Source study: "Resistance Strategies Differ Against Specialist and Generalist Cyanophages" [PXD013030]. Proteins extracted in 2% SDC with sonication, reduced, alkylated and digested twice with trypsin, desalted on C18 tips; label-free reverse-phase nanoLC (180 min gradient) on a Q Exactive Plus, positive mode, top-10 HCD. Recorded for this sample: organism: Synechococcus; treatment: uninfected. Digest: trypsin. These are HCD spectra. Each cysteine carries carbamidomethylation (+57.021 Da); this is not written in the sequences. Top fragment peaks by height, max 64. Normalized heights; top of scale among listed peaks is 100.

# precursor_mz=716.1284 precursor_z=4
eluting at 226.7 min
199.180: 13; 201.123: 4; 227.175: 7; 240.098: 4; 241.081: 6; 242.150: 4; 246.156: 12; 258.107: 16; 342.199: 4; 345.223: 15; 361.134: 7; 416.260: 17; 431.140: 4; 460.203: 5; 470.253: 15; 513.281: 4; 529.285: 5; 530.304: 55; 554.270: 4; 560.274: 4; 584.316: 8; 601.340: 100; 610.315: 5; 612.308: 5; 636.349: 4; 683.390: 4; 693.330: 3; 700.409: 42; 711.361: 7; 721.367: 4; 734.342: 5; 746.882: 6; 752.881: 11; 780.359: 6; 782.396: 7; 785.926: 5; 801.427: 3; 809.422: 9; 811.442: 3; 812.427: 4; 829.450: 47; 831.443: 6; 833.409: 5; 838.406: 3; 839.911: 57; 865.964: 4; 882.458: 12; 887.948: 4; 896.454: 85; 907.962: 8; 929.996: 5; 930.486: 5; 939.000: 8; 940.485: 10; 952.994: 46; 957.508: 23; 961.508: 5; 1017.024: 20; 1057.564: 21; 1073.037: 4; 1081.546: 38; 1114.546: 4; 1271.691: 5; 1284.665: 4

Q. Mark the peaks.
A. 246.156 y2+ +AR, 345.223 y3+ +V, 416.260 y4+ +A, 530.304 y5+ +N, 601.340 y6+ +A, 700.409 y7+ +V, 829.450 y8+ +E, 957.508 y9+ +Q, 801.427 y23+++, 361.134 b4+, 460.203 b5+ +V, 838.406 b9+, 1114.546 b11+ +IY, 1284.665 b13+ +GL, 711.361 b14++ +H, 746.882 b15++ +A, 782.396 b16++ +A, 839.911 b17++ +D, 560.274 b17+++, 896.454 b18++ +L, 952.994 b19++ +I, 1017.024 b20++ +Q, 1081.546 b21++ +E, 721.367 b21+++, 513.281 y5-NH3+, 584.316 y6-NH3+, 811.442 y8-H2O+, 812.427 y8-NH3+, 940.485 y9-NH3+, 470.253 y9-H2O++, 865.964 y17-NH3++, 1073.037 b21-NH3++, 199.180 internal LI-CO, 227.175 internal LI, 240.098 internal QE-H2O, 242.150 internal IQ, 258.107 internal QE, 342.199 internal EVL

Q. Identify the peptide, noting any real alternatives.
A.
* SSGEVLGAHIYGLHAADLIQEVANAVAR, probability 99%

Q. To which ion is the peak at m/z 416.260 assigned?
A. That peak, m/z 416.260, is y4+: the last 4 residues (AVAR), charge 1+.